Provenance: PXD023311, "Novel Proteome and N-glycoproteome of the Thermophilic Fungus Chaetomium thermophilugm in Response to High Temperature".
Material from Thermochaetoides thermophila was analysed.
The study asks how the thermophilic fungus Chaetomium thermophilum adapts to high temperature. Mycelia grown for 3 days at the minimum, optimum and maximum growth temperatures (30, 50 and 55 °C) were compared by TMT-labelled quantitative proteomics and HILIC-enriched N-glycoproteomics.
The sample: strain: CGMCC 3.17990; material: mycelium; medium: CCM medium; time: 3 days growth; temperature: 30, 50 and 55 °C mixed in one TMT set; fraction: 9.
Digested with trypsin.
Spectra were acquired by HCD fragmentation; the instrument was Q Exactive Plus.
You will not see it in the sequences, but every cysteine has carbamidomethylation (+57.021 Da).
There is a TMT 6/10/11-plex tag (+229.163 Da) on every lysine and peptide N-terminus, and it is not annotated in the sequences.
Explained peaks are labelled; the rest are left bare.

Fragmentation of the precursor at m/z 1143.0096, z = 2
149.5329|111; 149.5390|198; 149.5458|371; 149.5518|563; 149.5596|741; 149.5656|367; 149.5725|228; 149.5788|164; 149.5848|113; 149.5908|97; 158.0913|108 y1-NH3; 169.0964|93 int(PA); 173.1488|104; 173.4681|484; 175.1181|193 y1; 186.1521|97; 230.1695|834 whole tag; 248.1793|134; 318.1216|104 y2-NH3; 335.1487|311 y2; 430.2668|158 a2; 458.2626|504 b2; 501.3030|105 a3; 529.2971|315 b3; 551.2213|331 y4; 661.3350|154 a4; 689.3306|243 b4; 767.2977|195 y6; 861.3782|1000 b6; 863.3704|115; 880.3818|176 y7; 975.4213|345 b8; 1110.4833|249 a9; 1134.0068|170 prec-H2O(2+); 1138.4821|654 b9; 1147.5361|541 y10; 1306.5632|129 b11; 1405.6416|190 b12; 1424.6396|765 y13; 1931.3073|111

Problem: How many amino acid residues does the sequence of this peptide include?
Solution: Number of residues: 19.

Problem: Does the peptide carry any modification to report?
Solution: No, none.

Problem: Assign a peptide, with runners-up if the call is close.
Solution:
- PMACGDGGYPAVLSESECR: 0.99